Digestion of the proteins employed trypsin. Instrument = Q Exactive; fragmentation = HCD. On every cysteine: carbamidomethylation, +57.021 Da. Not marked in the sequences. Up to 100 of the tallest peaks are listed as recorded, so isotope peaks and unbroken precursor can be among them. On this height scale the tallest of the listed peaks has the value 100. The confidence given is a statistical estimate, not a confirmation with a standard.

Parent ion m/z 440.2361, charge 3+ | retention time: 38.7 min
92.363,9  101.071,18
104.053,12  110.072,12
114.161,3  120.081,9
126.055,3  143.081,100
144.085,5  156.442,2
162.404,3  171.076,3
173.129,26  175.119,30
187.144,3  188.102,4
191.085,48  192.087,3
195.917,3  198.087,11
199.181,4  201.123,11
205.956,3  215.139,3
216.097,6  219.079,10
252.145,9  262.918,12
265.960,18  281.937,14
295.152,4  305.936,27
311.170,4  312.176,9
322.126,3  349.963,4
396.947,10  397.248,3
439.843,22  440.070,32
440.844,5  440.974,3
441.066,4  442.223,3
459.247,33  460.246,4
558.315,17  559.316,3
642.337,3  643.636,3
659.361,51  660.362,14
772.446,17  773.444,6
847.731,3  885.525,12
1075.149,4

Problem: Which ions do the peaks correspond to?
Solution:
175.119: y1 +R
312.176: y2 +H
459.247: y3 +F
558.315: y4 +V
659.361: y5 +T
772.446: y6 +I
885.525: y7 +L
219.079: b2 +SM
295.152: y2-NH3
442.223: y3-NH3
191.085: a2
173.129: int(SL-CO)
187.144: int(IT-CO)
188.102: int(QS-CO)
198.087: int(QS-H2O)
201.123: int(SL)
215.139: int(IT)
216.097: int(QS)
101.071: imm. Q
104.053: imm. M
110.072: imm. H
120.081: imm. F
192.087: a2 13C
460.246: y3 13C
559.316: y4 13C
660.362: y5 13C
773.444: y6 13C

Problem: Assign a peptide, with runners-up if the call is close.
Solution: SMQSLITVFHR (almost certain)

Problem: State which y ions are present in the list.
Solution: y1, y2, y3, y4, y5, y6 and y7.